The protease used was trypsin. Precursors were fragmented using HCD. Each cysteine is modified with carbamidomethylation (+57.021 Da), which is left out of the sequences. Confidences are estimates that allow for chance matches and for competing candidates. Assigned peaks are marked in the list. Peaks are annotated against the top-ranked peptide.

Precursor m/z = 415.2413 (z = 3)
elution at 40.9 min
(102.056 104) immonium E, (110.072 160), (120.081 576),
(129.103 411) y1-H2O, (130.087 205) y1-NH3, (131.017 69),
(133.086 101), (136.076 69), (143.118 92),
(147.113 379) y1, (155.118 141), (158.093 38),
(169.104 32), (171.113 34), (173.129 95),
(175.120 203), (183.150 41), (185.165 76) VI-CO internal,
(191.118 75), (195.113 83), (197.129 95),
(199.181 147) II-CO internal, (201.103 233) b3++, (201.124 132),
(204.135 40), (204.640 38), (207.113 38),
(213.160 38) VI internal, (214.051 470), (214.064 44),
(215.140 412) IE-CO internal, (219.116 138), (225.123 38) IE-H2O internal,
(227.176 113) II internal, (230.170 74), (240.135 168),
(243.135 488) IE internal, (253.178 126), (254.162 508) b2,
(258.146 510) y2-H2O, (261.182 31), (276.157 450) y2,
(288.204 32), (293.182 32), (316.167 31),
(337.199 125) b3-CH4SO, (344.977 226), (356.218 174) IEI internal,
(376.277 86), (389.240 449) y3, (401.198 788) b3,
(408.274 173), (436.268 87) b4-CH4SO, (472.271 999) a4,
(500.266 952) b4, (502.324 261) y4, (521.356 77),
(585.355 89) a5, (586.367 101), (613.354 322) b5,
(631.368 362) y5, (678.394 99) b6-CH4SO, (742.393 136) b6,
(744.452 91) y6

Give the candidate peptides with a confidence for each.
RPM[Oxidation]VIEIIEK
Chance of being right: 0.99

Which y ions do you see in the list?
y1, y2, y3, y4, y5 and y6.

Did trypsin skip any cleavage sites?
No missed cleavages.

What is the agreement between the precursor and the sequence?
Taking 415.2408 as the calculated m/z, the error equals +1.2 ppm.